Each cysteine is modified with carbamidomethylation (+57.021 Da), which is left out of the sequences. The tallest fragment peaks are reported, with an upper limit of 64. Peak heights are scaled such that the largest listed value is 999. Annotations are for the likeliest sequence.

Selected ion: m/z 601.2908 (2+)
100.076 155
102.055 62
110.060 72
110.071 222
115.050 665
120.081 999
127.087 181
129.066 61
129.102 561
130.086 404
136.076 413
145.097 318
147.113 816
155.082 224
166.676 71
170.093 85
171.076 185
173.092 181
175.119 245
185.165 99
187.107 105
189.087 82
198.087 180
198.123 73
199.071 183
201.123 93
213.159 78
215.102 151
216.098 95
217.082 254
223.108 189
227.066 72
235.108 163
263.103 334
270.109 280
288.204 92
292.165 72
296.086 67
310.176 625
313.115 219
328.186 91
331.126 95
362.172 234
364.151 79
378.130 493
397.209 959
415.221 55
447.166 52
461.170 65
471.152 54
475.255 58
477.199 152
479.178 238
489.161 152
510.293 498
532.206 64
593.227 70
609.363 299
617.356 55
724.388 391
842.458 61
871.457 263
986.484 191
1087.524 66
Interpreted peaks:
- 147.113: y(1) +K
- 310.176: y(2) +Y
- 397.209: y(3) +S
- 510.293: y(4) +L
- 609.363: y(5) +V
- 724.388: y(6) +D
- 871.457: y(7) +F
- 986.484: y(8) +D
- 1087.524: y(9) +T
- 115.050: b(1) +(carb)-A
- 216.098: b(2) +T
- 331.126: b(3) +D
- 129.102: y(1)-H2O
- 130.086: y(1)-NH3
- 292.165: y(2)-H2O
- 198.087: b(2)-H2O
- 313.115: b(3)-H2O
- 185.165: int(VL-CO)
- 187.107: int(DV-CO)
- 189.087: int(TD-CO)
- 199.071: int(TD-H2O)
- 201.123: int(LS)
- 213.159: int(VL)
- 215.102: int(DV)
- 217.082: int(TD)
- 235.108: int(DF-CO)
- 263.103: int(DF)
- 328.186: int(DVL)
- 362.172: int(FDV)
- 364.151: int(TDF)
- 378.130: int(DFD)
- 415.221: int(DVLS)
- 475.255: int(FDVL)
- 477.199: int(DFDV)
- 479.178: int(TDFD)
- 120.081: imm(F)
- 136.076: imm(Y)
Candidate peptides:
- (carb)-ATDFDVLSYK (very strong)
Mods: carbamylation on the N-terminus | Error: +0.6 ppm | Bonds covered: 9 of 9 | From protein: Phosphatidylinositol-3-phosphatase SAC1 (SACM1L, Q9NTJ5) | Location: 92-101 | Precursor neutral mass: 1200.567 Da

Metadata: The biological material was derived from Homo sapiens. Sample details: clinical group: histologically normal; time: adult; material: platelets; extract: basic reversed-phase peptide fractionation; method: basic reversed-phase fractionation, LTQ Orbitrap Velos; fraction: 06. The peptides result from digestion with trypsin. How were the ions fragmented? By HCD.